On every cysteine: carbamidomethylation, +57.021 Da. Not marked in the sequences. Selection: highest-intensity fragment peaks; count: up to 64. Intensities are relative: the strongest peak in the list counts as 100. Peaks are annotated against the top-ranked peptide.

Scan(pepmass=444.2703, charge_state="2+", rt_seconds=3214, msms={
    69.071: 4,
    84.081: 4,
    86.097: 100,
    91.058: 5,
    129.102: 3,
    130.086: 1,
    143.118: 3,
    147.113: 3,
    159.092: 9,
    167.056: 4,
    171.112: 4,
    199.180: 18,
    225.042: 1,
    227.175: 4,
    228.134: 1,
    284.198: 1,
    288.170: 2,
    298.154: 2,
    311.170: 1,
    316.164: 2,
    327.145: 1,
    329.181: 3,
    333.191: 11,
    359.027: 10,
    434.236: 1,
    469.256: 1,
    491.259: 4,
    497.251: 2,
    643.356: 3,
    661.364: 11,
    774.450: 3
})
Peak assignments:
y1	147.113
y2	333.191
y5	661.364
y6	774.450
b2	227.175
y1-H2O	129.102
y1-NH3	130.086
y2-NH3	316.164
y5-H2O	643.356
a2	199.180
int AEK-H2O	311.170
int AEK	329.181
immonium K-NH3	84.081
immonium L/I	86.097
immonium W	159.092
First choice: ILAEKWK (prob. 90%)
Chemical formula: C43H70N10O10 | Theoretical neutral mass: 886.5276 Da | Backbone bonds with an ion: 4 of 6 | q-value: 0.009 | Organism: Homo sapiens

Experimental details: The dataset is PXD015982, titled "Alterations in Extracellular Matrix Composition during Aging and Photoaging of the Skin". Taxon: Homo sapiens. Experimental condition: material: skin, forearm (sun-exposed); extract: cellular fraction (NaCl/CHAPS). Enzymatic digestion was performed using trypsin. Mass spectrometer used: LTQ Orbitrap Velos.